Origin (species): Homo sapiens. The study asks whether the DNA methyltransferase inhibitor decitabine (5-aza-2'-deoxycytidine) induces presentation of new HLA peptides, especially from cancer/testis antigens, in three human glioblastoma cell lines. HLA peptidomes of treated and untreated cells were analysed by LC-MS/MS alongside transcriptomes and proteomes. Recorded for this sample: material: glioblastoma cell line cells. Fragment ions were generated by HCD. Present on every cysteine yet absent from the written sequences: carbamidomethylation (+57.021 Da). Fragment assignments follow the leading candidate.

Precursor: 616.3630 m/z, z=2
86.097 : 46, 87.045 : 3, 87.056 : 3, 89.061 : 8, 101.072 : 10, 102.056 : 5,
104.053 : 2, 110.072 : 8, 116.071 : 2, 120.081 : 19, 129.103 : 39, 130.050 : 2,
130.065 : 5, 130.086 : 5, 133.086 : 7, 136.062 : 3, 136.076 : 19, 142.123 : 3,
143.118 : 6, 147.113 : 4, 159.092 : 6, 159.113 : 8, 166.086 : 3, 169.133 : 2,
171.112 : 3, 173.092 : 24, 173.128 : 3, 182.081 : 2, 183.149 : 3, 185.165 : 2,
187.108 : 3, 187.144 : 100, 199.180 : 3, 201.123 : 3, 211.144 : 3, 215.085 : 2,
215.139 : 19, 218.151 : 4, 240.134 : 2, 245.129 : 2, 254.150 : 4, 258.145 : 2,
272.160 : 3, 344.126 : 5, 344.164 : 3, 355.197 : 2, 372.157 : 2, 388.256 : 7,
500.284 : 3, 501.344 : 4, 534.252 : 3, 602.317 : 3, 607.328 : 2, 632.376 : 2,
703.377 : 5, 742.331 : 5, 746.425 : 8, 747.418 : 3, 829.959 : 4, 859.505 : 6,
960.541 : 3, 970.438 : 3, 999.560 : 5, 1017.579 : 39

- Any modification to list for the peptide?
  No modifications to list.

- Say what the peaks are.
  y1 at 147.11 | y2 at 218.15 | y4 at 388.26 | y5 at 501.34 | y6 at 632.38 | y7 at 746.43 | y8 at 859.51 | y9 at 960.54 | y10 at 1017.58 | b2 at 215.14 | b3 at 272.16 | y1-H2O at 129.10 | y1-NH3 at 130.09 | y2-NH3 at 201.12 | y10-H2O at 999.56 | y10-H2O 2+ at 500.28 | b3-H2O at 254.15 | b4-H2O at 355.20 | a2 at 187.14 | internal IG-CO at 143.12 | internal IG at 171.11 | immonium L/I at 86.10 | immonium N at 87.06 | immonium M at 104.05

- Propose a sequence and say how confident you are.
  TIGTLNMLGLAK (90%)

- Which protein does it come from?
  UDP-glucuronic acid decarboxylase 1 (UXS1, Q8NBZ7), residues 180 to 191.

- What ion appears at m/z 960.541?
  The signal at m/z 960.541 corresponds to y9, namely the last 9 residues (TLNMLGLAK), charge 1+.

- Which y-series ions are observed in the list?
  y1, y2, y4, y5, y6, y7, y8, y9 and y10.

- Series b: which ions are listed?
  b2 and b3.